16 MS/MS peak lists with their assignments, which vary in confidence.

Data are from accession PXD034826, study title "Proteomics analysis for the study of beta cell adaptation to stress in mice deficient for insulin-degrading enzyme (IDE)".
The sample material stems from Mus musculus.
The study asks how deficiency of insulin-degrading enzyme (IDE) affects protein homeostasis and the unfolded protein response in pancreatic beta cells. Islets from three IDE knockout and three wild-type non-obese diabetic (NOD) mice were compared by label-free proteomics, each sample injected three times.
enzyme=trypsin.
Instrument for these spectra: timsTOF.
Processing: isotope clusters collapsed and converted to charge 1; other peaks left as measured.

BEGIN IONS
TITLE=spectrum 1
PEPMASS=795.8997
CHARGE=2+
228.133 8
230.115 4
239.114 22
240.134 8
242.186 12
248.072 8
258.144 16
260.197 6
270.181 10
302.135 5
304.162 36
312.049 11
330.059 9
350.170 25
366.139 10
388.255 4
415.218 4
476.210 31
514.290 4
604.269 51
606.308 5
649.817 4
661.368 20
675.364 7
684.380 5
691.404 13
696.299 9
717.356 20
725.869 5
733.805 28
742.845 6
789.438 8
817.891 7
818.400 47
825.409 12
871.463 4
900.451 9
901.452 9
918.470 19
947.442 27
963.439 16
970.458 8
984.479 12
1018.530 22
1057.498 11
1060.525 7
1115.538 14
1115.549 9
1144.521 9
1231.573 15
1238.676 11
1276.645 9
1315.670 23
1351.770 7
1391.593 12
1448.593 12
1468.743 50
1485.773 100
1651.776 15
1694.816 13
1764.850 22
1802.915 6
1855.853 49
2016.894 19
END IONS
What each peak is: 260.20 [y(2)], 388.26 [y(3)], 661.37 [y(5)], 918.47 [y(7)], 258.14 [b(3)], 242.19 [y(2)-H2O], 900.45 [y(7)-H2O], 901.45 [y(7)-NH3], 240.13 [b(3)-H2O]
Best candidate: GISLNM(+57.02)EQWSQLK
Certainty: outside chance

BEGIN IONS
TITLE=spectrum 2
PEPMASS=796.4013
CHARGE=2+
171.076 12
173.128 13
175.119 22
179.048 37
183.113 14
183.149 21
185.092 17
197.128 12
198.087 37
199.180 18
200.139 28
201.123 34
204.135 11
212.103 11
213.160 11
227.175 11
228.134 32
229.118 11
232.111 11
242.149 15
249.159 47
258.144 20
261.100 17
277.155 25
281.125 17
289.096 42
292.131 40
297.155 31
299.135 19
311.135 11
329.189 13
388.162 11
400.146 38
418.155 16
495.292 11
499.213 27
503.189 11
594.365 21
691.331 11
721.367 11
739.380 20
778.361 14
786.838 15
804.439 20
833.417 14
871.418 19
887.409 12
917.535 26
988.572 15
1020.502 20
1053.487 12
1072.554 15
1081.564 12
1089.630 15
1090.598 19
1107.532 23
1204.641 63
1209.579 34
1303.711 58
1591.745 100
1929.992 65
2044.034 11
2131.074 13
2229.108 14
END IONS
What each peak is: 804.44 [y(7)], 917.54 [y(8)], 988.57 [y(9)], 1089.63 [y(10)], 1204.64 [y(11)], 1303.71 [y(12)], 289.10 [b(2)], 388.16 [b(3)], 503.19 [b(4)], 261.10 [a(2)]
Best candidate: (+57.02)-AC(+57.02)VDTALENLSTLK
Certainty: outside chance

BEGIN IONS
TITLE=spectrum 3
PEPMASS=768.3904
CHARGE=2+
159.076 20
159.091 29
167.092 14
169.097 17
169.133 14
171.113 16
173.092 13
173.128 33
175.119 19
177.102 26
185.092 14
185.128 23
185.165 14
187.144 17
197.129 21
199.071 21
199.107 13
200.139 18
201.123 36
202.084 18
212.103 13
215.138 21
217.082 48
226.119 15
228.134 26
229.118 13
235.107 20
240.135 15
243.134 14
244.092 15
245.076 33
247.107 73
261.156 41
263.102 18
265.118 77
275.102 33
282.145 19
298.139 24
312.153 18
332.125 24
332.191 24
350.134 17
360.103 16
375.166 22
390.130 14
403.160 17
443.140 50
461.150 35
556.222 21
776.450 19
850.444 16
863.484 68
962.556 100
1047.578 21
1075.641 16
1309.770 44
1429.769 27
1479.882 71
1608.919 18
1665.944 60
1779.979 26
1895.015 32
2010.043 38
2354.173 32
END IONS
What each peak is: 776.45 [y(8)], 863.48 [y(9)], 962.56 [y(10)], 1075.64 [y(11)], 245.08 [b(2)], 360.10 [b(3)], 461.15 [b(4)], 443.14 [b(4)-H2O], 556.22 [b(5)-H2O], 217.08 [a(2)]
Best candidate: DEDTIVSSTGALSLK
Certainty: probable

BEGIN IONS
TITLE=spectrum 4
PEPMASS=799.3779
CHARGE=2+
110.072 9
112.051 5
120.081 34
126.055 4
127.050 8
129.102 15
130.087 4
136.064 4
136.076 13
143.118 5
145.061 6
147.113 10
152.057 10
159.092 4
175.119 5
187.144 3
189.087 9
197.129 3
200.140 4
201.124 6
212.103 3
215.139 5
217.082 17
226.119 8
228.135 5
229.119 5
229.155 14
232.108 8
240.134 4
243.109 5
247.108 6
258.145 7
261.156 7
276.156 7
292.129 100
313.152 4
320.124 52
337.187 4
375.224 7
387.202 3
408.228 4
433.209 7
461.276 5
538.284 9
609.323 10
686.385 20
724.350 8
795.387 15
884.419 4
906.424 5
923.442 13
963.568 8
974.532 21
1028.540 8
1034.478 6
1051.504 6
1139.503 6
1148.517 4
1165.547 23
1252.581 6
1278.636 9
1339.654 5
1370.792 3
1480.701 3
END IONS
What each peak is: 147.11 [y(1)], 276.16 [y(2)], 375.22 [y(3)], 538.28 [y(4)], 609.32 [y(5)], 724.35 [y(6)], 795.39 [y(7)], 923.44 [y(8)], 1051.50 [y(9)], 1165.55 [y(10)], 1278.64 [y(11)], 320.12 [b(2)], 433.21 [b(3)], 129.10 [y(1)-H2O], 130.09 [y(1)-NH3], 258.15 [y(2)-H2O], 906.42 [y(8)-NH3], 1034.48 [y(9)-NH3], 1148.52 [y(10)-NH3], 145.06 [a(1)], 292.13 [a(2)], 200.14 [int. IN-CO], 201.12 [int. VE-CO], 228.14 [int. IN], 229.12 [int. VE], 243.11 [int. NQ], 120.08 [imm(F)], 136.08 [imm(Y)]
Best candidate: (+57.02)-DFINQQADAYVEK
Certainty: favoured
Not ruled out: D(+57.02)FINQQADAYVEK, outside chance

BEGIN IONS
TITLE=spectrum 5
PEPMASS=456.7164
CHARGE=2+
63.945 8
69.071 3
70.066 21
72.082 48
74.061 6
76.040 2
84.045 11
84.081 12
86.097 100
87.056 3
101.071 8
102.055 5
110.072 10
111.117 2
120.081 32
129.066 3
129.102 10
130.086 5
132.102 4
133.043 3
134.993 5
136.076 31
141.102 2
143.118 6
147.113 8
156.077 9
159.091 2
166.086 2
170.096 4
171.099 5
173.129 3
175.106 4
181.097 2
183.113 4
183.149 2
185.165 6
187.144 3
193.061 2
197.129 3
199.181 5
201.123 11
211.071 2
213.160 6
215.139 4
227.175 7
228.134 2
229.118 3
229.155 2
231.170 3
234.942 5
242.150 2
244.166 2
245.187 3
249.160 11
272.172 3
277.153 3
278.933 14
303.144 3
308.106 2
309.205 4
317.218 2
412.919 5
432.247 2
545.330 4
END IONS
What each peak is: no ion series assigned
Best candidate: no peptide assigned

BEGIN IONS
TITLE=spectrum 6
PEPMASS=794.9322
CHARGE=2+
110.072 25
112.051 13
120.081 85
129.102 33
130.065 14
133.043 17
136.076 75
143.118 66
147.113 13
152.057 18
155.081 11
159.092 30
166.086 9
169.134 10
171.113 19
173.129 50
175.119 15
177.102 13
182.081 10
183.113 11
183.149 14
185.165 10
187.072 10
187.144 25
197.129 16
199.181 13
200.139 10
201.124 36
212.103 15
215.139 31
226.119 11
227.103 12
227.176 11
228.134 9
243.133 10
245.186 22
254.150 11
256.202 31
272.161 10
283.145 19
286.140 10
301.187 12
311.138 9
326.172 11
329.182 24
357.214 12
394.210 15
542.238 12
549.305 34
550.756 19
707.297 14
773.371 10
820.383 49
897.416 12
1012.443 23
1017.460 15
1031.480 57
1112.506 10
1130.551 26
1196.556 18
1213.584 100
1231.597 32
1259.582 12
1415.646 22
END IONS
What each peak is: 245.19 [y(2)], 820.38 [b(7)], 1031.48 [b(9)], 1130.55 [b(10)], 1231.60 [b(11)], 227.18 [y(2)-H2O], 1213.58 [b(11)-H2O], 183.15 [a(2)], 326.17 [int. LDP], 707.30 [int. PEHDLD], 110.07 [imm(H)]
Best candidate: IPEHDLDPNVTIIL
Certainty: favoured

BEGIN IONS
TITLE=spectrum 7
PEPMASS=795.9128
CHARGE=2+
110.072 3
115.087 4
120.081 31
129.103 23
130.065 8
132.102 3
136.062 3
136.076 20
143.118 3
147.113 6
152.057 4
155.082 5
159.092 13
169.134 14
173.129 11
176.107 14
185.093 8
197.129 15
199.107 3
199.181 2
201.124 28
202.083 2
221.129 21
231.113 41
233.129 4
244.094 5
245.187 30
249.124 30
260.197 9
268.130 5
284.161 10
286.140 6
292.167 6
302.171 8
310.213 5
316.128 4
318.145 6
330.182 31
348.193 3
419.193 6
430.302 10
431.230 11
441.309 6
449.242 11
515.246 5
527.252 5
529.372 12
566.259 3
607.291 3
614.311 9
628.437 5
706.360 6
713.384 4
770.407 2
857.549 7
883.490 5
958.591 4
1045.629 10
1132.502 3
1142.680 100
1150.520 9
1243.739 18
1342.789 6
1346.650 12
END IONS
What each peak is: 132.10 [y(1)], 245.19 [y(2)], 441.31 [y(4)], 292.17 [b(2)], 607.29 [b(4)], 706.36 [b(5)], 1150.52 [b(9)], 1346.65 [b(11)], 1132.50 [b(9)-H2O], 136.08 [imm(Y)], 159.09 [imm(W)]
Best candidate: YKEWVDQNSPVLL
Certainty: favoured

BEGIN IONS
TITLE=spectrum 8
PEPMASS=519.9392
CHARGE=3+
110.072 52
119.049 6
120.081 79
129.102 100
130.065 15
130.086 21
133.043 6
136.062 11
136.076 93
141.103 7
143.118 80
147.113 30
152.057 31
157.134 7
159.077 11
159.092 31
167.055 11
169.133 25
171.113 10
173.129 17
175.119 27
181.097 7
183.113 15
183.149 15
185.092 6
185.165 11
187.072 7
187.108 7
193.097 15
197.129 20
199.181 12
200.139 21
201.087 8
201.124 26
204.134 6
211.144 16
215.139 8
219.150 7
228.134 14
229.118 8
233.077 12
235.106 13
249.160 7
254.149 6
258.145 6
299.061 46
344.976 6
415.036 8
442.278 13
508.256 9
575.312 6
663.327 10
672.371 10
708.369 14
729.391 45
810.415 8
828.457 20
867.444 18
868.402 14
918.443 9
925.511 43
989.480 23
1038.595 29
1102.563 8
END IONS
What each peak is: 175.12 [y(1)], 918.44 [y(8)], 989.48 [y(9)], 1102.56 [y(10)], 228.13 [b(2)], 129.10 [a(1)], 200.14 [a(2)], 110.07 [imm(H)], 136.08 [imm(Y)]
Best candidate: (+57.02)-VAEVLAGEGHLYSR
Certainty: outside chance
Not ruled out: VAE(+57.02)VLAGEGHLYSR, outside chance

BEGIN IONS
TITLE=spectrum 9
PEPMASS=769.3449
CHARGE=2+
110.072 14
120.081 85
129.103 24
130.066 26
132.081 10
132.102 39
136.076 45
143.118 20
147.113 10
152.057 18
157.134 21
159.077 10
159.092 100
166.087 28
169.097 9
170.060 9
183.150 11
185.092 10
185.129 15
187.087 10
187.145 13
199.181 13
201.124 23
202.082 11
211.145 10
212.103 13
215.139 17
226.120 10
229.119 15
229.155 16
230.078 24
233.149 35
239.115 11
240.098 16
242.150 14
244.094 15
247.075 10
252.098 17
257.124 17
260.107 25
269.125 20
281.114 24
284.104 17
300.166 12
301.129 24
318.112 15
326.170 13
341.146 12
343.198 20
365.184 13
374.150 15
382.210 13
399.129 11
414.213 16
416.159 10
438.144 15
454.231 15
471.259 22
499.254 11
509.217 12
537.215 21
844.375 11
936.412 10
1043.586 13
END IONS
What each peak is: 166.09 [y(1)], 281.11 [y(2)], 185.13 [b(2)], 499.25 [b(5)], 844.38 [b(8)], 157.13 [a(2)], 471.26 [a(5)], 414.21 [int. IWN], 416.16 [int. WND], 120.08 [imm(F)], 159.09 [imm(W)]
Best candidate: ALDQASEEIWNDF
Certainty: favoured

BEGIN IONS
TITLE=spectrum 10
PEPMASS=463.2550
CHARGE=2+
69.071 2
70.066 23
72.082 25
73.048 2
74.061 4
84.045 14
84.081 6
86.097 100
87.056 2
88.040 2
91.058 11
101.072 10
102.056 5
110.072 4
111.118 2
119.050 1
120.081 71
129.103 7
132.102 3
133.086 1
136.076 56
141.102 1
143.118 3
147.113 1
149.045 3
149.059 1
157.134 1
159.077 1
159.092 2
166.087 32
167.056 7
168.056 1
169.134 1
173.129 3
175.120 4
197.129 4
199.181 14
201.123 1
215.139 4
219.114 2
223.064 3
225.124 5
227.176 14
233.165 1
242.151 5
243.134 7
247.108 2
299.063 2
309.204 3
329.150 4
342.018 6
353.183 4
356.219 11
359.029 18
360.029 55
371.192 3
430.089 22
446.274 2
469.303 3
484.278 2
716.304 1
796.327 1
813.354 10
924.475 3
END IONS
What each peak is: 166.09 [y(1)], 329.15 [y(2)], 227.18 [b(2)], 356.22 [b(3)], 469.30 [b(4)], 199.18 [a(2)], 215.14 [int. LE-CO], 225.12 [int. LE-H2O], 242.15 [int. LQ], 243.13 [int. LE], 353.18 [int. ELQ-H2O], 371.19 [int. ELQ], 484.28 [int. LELQ], 84.05 [imm(E-H2O)], 86.10 [imm(L/I)], 101.07 [imm(Q)], 102.06 [imm(E)], 120.08 [imm(F)], 136.08 [imm(Y)]
Best candidate: LLELQYF
Certainty: outside chance

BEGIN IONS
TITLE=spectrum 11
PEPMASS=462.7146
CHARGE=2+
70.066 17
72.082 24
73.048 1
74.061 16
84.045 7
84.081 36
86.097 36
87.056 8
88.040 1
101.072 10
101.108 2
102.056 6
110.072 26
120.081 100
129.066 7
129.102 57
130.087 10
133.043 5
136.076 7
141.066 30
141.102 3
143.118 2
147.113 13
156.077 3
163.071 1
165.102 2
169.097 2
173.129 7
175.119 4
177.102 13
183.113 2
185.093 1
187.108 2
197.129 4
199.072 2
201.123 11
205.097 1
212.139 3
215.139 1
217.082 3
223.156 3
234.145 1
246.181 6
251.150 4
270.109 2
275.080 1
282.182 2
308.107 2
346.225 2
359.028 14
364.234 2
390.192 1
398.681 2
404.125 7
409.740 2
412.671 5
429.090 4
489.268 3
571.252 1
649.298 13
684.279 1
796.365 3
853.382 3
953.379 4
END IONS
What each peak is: 147.11 [y(1)], 246.18 [y(2)], 489.27 [y(4)], 649.30 [y(5)], 796.37 [y(6)], 398.68 [y(6)++], 853.38 [y(7)], 129.07 [b(2)], 129.10 [y(1)-H2O], 130.09 [y(1)-NH3], 101.07 [a(2)], 404.13 [int. C(+57.02)NE], 72.08 [imm(V)], 84.05 [imm(E-H2O)], 84.08 [imm(K-NH3)], 87.06 [imm(N)], 101.11 [imm(K)], 102.06 [imm(E)], 120.08 [imm(F)], 133.04 [imm(C(cam))]
Best candidate: AGFC(+57.02)NEVK
Certainty: probable

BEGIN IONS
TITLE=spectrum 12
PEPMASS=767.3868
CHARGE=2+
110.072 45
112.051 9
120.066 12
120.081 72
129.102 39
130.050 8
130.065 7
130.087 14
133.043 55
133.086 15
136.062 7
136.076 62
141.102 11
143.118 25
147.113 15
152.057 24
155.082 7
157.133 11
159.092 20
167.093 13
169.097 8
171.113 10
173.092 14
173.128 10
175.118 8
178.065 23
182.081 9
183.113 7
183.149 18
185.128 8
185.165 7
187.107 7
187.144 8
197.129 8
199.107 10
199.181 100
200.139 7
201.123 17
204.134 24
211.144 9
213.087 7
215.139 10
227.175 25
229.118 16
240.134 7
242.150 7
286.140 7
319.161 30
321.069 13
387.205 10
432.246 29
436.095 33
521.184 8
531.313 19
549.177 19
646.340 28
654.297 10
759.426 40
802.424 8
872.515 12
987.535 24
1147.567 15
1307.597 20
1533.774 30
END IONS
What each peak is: 147.11 [y(1)], 319.16 [y(2)], 432.25 [y(3)], 531.31 [y(4)], 646.34 [y(5)], 759.43 [y(6)], 872.52 [y(7)], 987.54 [y(8)], 1147.57 [y(9)], 1307.60 [y(10)], 654.30 [y(10)++], 227.18 [b(2)], 387.21 [b(3)], 129.10 [y(1)-H2O], 130.09 [y(1)-NH3], 199.18 [a(2)], 1533.77 [p], 436.10 [int. C(+57.02)C(+57.02)D], 549.18 [int. IC(+57.02)C(+57.02)D], 133.04 [imm(C(cam))]
Best candidate: LIC(+57.02)C(+57.02)DILDVLD(+57.02)K
Certainty: favoured

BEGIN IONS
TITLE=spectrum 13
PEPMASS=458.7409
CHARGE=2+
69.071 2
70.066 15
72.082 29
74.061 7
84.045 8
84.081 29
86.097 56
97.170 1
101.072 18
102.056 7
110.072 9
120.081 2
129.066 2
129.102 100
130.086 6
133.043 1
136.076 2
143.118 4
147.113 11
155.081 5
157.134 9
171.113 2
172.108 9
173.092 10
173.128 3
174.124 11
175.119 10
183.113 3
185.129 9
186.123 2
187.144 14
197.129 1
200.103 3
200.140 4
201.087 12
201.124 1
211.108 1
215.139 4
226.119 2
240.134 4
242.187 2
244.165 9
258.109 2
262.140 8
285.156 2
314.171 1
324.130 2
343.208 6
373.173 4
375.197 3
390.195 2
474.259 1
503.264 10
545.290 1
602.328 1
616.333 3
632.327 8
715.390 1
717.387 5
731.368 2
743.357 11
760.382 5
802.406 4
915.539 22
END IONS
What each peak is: 147.11 [y(1)], 262.14 [y(2)], 390.20 [y(3)], 632.33 [y(5)], 760.38 [y(6)], 285.16 [b(2)], 130.09 [y(1)-NH3], 373.17 [y(3)-NH3], 743.36 [y(6)-NH3], 129.10 [a(1)], 258.11 [int. QE], 72.08 [imm(V)], 84.05 [imm(E-H2O)], 84.08 [imm(K-NH3)], 86.10 [imm(L/I)], 101.07 [imm(Q)], 102.06 [imm(E)]
Best candidate: (+57.02)-VQELQDK
Certainty: favoured

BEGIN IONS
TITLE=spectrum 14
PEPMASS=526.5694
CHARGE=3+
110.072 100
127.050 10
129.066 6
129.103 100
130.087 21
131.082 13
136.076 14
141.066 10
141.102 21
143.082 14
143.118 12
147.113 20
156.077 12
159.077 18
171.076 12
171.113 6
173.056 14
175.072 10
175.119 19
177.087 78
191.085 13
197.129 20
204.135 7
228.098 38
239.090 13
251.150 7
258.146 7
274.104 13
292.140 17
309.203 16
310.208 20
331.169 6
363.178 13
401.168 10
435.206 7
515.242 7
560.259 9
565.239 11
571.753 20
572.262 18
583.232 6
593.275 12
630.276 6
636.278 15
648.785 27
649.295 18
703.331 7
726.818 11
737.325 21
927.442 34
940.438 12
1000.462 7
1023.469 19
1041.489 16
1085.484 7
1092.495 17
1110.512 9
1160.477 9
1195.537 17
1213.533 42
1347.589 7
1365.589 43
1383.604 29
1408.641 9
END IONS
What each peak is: 177.09 [y(2)], 703.33 [y(16)++], 173.06 [b(2)], 274.10 [b(3)], 565.24 [b(6)], 636.28 [b(7)], 737.33 [b(8)], 1085.48 [b(12)], 571.75 [b(13)++], 1213.53 [b(14)], 159.08 [y(2)-H2O], 1195.54 [b(14)-H2O], 648.79 [b(15)-H2O++], 1383.60 [b(16)-H2O], 292.14 [int. PGH], 363.18 [int. PGHA], 110.07 [imm(H)]
Best candidate: GDTPGHATPGHGGATSSA
Certainty: secure

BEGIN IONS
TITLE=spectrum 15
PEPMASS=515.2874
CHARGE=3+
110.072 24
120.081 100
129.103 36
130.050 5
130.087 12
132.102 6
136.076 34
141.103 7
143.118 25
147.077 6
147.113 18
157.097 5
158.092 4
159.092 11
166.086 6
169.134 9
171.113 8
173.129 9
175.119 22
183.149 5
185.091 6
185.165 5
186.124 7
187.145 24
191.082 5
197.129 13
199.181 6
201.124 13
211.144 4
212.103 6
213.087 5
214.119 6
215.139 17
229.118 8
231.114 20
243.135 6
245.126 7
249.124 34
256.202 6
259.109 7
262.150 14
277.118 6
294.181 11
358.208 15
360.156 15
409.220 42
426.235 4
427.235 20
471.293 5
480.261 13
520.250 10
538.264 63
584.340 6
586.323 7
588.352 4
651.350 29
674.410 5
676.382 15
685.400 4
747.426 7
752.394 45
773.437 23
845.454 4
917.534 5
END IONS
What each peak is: 147.11 [y(1)], 358.21 [y(3)], 471.29 [y(4)], 586.32 [y(5)], 584.34 [b(6)], 845.45 [b(8)], 129.10 [y(1)-H2O], 130.09 [y(1)-NH3], 141.10 [b(3)-H2O++], 120.08 [imm(F)]
Best candidate: KLGGVEFNIDLPNK
Certainty: probable

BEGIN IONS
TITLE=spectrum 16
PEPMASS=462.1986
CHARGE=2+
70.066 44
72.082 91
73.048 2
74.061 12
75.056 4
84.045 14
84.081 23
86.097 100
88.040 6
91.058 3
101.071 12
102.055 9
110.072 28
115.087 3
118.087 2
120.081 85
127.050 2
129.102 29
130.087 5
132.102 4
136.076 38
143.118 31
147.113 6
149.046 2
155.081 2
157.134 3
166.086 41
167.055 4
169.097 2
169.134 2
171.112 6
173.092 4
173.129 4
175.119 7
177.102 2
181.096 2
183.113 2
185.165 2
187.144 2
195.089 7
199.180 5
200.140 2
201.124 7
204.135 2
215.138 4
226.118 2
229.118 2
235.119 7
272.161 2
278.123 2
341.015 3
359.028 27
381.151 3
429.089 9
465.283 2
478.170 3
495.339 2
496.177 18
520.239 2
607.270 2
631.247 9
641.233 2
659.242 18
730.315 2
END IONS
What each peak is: 166.09 [y(1)], 195.09 [b(2)], 381.15 [b(4)], 496.18 [b(5)], 659.24 [b(6)], 478.17 [b(5)-H2O], 641.23 [b(6)-H2O], 631.25 [a(6)], 72.08 [imm(V)], 84.05 [imm(E-H2O)], 88.04 [imm(D)], 102.06 [imm(E)], 110.07 [imm(H)], 120.08 [imm(F)], 136.08 [imm(Y)]
Best candidate: HGGEDYVF
Certainty: favoured